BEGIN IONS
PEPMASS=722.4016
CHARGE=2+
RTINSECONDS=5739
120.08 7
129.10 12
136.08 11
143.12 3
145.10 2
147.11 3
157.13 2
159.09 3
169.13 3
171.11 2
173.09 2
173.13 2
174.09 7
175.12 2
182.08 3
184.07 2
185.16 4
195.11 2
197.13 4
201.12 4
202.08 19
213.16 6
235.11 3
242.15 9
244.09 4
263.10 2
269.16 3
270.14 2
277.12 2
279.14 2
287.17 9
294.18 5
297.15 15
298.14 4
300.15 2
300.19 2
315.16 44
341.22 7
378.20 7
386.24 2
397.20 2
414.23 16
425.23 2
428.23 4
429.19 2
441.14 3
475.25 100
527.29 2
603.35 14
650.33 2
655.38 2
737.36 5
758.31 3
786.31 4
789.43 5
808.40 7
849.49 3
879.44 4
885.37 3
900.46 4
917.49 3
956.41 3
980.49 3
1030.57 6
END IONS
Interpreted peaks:
182.08	y(1)
378.20	y(3)
475.25	y(4)
603.35	y(5)
789.43	y(6)
917.49	y(7)
1030.57	y(8)
202.08	b(2)
315.16	b(3)
414.23	b(4)
900.46	y(7)-NH3
184.07	b(2)-H2O
297.15	b(3)-H2O
298.14	b(3)-NH3
397.20	b(4)-NH3
174.09	a(2)
287.17	a(3)
386.24	a(4)
169.13	internal PV-CO
173.13	internal SL-CO
185.16	internal LV-CO
195.11	internal PP
197.13	internal PV
201.12	internal SL
213.16	internal LV
242.15	internal LQ
294.18	internal PPV
300.19	internal SLV
341.22	internal VLQ
428.23	internal LQW
527.29	internal VLQW
136.08	imm. Y
159.09	imm. W
Candidates:
1) NSLVLQWKPPVY, 0.99
Organism: Mus musculus; Measured neutral mass: 1442.789 Da; Specificity: one end was not made by the enzyme

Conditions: Species of origin: Mus musculus. Recorded for this sample: strain: C57BL/6J; material: quadriceps muscle; extract: multiplexed kinase inhibitor bead enrichment. For digestion, trypsin was used. These are HCD spectra acquired on Q Exactive HF.